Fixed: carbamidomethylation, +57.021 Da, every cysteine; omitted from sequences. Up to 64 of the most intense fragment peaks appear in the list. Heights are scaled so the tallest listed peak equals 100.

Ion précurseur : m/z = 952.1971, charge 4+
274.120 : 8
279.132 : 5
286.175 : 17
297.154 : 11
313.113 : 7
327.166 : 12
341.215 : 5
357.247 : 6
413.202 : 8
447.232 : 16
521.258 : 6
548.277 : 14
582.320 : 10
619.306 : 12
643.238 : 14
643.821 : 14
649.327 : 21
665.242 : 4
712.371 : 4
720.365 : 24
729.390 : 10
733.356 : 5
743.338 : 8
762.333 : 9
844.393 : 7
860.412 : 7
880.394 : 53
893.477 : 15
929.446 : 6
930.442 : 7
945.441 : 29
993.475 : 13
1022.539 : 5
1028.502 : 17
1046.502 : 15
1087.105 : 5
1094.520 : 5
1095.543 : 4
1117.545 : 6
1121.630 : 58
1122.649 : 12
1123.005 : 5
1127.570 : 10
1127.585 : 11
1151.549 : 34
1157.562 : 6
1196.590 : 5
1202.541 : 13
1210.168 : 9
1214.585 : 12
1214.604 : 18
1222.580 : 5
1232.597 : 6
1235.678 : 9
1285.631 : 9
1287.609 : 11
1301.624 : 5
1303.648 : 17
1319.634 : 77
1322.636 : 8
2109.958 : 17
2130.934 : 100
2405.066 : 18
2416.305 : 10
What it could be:
  LATPAQFSETVSAVCLPTVDDDFPAGTLCATTGWGK + a sodium ion in place of a proton (+21.982 Da) (site open), probability 90%
Protein match: Chymotrypsinogen B (Ctrb1, Q9CR35)
Protein positions: 126-161
Protein's organism: Mus musculus
Observed mass: 3804.759 Da
Annotated peaks: 274.12 int CL, 286.18 b3, 297.15 int PAQ, 327.17 int PAGT, 413.20 int PTVD, 447.23 y4, 548.28 y5, 582.32 b6, 649.33 y6, 712.37 b7-NH3, 720.37 y7, 729.39 b7, 880.39 y8, 993.48 y9, 1028.50 b10-H2O, 1046.50 b10, 1094.52 y10, 1127.57 b11-H2O, 1151.55 y11, 1214.60 b12-H2O, 1222.58 y12, 1232.60 b12, 1285.63 b13-H2O, 1301.62 y13-H2O, 1303.65 b13, 1319.63 y13, 2130.93 y20

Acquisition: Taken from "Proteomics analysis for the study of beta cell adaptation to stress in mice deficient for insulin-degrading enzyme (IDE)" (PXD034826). The sample under study is from Mus musculus. Recorded for this sample: strain: NOD; material: pancreatic islets. Digestion of the proteins employed trypsin. The mass spectrometer used for acquisition was timsTOF. Where isotope peaks gave a fragment's charge, it was converted to its singly charged m/z.